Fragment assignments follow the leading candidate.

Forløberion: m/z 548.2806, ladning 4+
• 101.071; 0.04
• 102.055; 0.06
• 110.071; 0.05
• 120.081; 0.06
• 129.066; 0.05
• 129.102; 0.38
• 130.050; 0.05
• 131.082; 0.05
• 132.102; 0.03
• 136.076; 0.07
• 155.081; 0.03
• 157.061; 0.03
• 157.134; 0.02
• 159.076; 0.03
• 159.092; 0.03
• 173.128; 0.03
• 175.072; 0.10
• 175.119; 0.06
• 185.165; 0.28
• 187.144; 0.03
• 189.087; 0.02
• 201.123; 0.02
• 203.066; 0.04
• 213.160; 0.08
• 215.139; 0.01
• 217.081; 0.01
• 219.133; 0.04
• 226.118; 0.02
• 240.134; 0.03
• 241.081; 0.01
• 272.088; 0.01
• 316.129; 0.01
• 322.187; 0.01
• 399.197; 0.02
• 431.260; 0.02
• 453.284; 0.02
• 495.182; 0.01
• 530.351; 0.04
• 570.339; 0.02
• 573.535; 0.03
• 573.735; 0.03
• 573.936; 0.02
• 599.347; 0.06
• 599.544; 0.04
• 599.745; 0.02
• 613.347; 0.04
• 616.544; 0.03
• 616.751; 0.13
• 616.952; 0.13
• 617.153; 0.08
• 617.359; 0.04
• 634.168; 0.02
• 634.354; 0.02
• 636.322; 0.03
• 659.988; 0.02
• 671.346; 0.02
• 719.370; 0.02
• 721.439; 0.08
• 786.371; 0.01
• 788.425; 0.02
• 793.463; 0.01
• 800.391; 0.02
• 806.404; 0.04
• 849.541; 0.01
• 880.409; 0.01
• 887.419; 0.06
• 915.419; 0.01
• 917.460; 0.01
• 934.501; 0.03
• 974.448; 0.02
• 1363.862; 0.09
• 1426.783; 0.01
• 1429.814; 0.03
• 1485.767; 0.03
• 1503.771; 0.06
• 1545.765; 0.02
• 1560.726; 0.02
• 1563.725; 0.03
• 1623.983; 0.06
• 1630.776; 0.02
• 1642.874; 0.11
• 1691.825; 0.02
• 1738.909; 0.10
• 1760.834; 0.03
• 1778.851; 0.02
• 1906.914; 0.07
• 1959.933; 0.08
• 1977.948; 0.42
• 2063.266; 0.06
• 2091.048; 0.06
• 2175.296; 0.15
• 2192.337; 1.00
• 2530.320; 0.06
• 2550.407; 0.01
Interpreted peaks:
mz,ion
101.071,Q immonium
102.055,E immonium
132.102,y1
159.092,W immonium
185.165,a2
201.123,y2-H2O
213.160,b2
219.133,y2
659.988,y18(3+)
719.370,y6
806.404,y7
917.460,y8-NH3
934.501,y8
1563.725,y13
1691.825,y14
1760.834,y15-H2O
1778.851,y15
1906.914,y17
1959.933,y18-H2O
1977.948,y18
2091.048,y19
Peptide matches:
1) VIAGASKNQEEEKSGKWESL (prob. 99%)
Modified residues: none
Theoretical neutral mass: 2189.0964 Da
Precursor mass error: -1.4 ppm
Matched intensity: 25%
Bonds covered: 11 of 19
Source protein: Thyroid hormone receptor-associated protein 3 (Thrap3, Q569Z6)
Organism: Mus musculus
Neutral mass: 2189.093 Da
Stretches of unproven order: G4-A5, N8-E12, G15-E18

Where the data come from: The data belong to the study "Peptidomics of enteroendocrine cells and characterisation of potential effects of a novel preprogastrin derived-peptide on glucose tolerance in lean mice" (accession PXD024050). The sample was obtained from Mus musculus. No protease step here; the peptides were measured undigested. Note that the instrument was Q Exactive.